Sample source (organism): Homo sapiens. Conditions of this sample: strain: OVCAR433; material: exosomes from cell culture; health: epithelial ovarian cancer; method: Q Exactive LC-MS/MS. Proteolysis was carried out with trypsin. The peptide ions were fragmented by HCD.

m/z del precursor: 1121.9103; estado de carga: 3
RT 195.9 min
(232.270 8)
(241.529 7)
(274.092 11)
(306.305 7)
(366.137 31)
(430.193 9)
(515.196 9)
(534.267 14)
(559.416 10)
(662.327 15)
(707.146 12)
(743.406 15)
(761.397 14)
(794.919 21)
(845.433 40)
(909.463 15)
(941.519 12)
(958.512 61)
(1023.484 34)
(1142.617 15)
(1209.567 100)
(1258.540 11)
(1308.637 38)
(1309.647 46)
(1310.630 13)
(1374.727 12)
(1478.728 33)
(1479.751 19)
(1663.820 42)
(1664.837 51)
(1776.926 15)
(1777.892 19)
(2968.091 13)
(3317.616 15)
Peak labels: 430.193 int(TN(+0.98)NV); 534.267 y4; 662.327 y5; 761.397 y6; 845.433 b8; 958.512 b9; 1023.484 y8; 1209.567 y9; 1308.637 y10; 1309.647 y10 M+1; 1374.727 b13; 1478.728 y12; 1663.820 y14; 1664.837 y14 M+1; 1776.926 y15
Proposed sequence: KQDATSTIISITN(+0.98)NVIGQGLVWDFVQSNWK
How sure: fair, 75%
Other possibilities: KQDATSTIISITNN(+0.98)VIGQGLVWDFVQSNWK [speculative, 15%]
Source protein: Aminopeptidase N (ANPEP, P15144)